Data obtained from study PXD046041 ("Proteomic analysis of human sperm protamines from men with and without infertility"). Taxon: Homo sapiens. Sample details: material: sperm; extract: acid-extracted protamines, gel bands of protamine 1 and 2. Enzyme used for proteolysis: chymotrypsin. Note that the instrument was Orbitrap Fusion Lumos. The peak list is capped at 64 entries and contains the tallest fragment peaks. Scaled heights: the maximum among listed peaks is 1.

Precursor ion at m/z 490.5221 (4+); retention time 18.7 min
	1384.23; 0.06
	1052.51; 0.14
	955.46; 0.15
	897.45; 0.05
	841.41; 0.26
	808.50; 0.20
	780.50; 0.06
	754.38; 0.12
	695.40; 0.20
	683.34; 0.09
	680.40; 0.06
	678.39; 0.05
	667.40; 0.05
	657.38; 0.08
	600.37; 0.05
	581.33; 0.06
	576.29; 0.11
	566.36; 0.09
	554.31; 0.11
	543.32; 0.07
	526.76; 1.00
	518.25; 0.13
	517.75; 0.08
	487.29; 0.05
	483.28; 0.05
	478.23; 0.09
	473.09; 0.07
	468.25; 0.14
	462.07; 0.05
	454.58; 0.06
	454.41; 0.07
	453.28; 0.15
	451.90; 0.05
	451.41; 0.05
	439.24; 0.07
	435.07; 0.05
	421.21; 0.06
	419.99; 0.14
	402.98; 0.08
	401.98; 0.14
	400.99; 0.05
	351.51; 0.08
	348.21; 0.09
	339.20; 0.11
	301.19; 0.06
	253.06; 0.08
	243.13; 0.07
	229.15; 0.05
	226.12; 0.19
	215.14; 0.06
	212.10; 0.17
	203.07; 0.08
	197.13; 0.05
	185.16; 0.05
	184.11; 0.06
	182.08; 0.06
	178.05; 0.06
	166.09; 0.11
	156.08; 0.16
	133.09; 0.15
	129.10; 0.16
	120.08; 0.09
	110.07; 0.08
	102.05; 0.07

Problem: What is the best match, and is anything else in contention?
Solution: {"KVPQLEIVPNSAEERLH": 0.99}

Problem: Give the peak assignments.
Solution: 156.08 y1+ | 554.31 y4+ | 683.34 y5+ | 754.38 y6+ | 841.41 y7+ | 421.21 y7++ | 955.46 y8+ | 478.23 y8++ | 1052.51 y9+ | 526.76 y9++ | 351.51 y9+++ | 576.29 y10++ | 453.28 b4+ | 566.36 b5+ | 695.40 b6+ | 348.21 b6++ | 808.50 b7+ | 517.75 y9-H2O++ | 518.25 y9-NH3++ | 678.39 b6-NH3+ | 339.20 b6-H2O++ | 780.50 a7+ | 184.11 int. PN-CO | 197.13 int. VP | 212.10 int. PN | 215.14 int. LE-CO | 226.12 int. PQ | 243.13 int. LE | 468.25 int. PQLE | 581.33 int. PQLEI | 680.40 int. PQLEIV | 102.05 imm(E) | 110.07 imm(H)

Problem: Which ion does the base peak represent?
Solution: That peak, m/z 526.76, is y9++: the last 9 residues (PNSAEERLH), charge 2+.

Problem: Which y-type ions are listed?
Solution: y1, y4, y5, y6, y7, y8, y9 and y10.

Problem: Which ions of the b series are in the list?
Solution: b4, b5, b6 and b7.

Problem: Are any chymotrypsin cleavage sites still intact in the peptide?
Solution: 2: after L5 and L16.